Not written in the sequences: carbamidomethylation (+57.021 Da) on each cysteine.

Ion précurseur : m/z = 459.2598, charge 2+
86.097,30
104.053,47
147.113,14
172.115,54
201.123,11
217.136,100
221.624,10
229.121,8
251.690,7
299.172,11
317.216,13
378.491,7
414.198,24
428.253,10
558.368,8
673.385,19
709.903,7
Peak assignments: y1 +K (147.11) | y3 +GI (317.22) | y5 +IQ (558.37) | y6 +D (673.39) | y4-NH3 (428.25) | a2 (217.14) | internal IQG (299.17) | internal DIQG (414.20) | L/I immonium (86.10) | M immonium (104.05)
What it could be:
1. MIDIQGIK 98%
Modified residues: none
Chemical formula: C40H72N10O12S
Calculated mass: 916.5052 Da
Backbone bonds with an ion: 4 of 7
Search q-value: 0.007
Protein: 3-hydroxyacyl-[acyl-carrier-protein] dehydratase FabZ (fabZ, Q04M51)
Measured neutral mass: 916.505 Da

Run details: Organisms in this study: Streptococcus pneumoniae TIGR4 and Streptococcus pneumoniae D39. Filtered lysates separated on Superdex 75 SEC; fractions 4-5 concentrated (10 kDa cutoff), run on 12% SDS-PAGE, Coomassie-stained bands excised and trypsin-digested; LC-MS/MS on Q Exactive HF. Sample details: strain: D39; genotype: wild type; material: cell lysate; extract: size-exclusion fractions 4-5, >10 kDa, SDS-PAGE band. Proteolysis was carried out with trypsin. The mass spectrometer was Q Exactive HF.